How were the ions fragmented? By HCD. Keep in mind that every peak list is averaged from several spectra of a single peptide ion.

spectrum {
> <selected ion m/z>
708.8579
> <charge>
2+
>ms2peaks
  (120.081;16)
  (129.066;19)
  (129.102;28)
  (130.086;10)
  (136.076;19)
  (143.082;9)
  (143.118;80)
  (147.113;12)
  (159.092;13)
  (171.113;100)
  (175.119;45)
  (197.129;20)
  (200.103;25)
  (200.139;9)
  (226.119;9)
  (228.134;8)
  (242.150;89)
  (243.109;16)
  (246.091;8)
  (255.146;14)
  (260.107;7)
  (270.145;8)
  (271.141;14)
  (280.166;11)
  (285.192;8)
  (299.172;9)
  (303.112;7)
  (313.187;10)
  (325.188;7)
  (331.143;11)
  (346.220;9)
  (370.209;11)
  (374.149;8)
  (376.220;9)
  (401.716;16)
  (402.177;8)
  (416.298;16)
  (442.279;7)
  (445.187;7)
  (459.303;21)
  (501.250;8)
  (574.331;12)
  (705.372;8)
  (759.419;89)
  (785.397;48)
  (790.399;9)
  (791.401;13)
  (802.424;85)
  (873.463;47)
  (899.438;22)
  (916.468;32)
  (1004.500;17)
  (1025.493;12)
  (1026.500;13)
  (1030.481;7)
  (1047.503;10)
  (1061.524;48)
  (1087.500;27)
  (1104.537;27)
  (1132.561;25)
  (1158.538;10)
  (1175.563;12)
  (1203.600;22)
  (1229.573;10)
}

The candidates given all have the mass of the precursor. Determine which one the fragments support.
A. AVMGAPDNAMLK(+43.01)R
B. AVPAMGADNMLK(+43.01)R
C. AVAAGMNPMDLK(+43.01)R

Answer: C
The b and y ion matches total 4 for A, 4 for B and 16 for C.

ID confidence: 99%
Explained peaks:
  175.119 y1
  346.220 y2
  459.303 y3
  574.331 y4
  705.372 y5
  802.424 y6
  401.716 y6++
  916.468 y7
  1047.503 y8
  1104.537 y9
  1175.563 y10
  171.113 b2
  242.150 b3
  313.187 b4
  370.209 b5
  501.250 b6
  442.279 y3-NH3
  785.397 y6-NH3
  899.438 y7-NH3
  1030.481 y8-NH3
  1087.500 y9-NH3
  1158.538 y10-NH3
  1229.573 y11-NH3
  143.118 a2
  285.192 a4
  129.066 internal AG
  143.082 internal AA
  200.103 internal AAG
  246.091 internal MN
  260.107 internal AGM
  299.172 internal VAAG
  303.112 internal GMN
  331.143 internal AAGM
  374.149 internal AGMN